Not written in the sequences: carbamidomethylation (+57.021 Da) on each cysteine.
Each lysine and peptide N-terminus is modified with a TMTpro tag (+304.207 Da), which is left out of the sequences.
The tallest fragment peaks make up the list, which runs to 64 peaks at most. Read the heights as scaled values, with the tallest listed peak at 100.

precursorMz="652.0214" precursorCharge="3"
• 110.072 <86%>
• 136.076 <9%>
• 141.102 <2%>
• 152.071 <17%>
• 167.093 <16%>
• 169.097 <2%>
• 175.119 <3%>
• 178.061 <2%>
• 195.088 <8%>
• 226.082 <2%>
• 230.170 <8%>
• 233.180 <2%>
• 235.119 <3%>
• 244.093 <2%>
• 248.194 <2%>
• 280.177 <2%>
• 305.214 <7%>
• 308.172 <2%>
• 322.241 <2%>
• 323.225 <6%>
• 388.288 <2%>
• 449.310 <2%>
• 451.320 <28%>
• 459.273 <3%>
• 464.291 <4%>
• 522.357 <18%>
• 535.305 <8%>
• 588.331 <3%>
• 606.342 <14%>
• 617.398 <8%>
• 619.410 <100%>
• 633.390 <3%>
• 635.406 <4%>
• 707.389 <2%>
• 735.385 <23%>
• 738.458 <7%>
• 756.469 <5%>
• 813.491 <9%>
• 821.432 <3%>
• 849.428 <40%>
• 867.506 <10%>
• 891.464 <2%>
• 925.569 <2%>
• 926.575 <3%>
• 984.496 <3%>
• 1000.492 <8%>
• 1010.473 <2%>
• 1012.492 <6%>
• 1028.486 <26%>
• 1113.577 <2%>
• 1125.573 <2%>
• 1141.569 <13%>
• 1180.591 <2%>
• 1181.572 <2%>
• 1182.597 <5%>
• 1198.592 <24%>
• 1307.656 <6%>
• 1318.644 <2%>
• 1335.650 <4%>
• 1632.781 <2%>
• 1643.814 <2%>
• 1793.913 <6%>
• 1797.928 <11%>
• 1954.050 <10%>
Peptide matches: not identified
Measured neutral mass: 1953.042 Da

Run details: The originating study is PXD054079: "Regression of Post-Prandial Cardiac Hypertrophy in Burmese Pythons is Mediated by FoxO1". In terms of species, the sample is from Python bivittatus. Conditions of this sample: material: heart ventricle tissue; mixed: pooled feeding timepoints (TMT multiplex). Digestion: trypsin. Acquisition instrument: Q Exactive HF-X. The peak lists were processed by MaxQuant, which moves fragments of known charge to their 1+ m/z.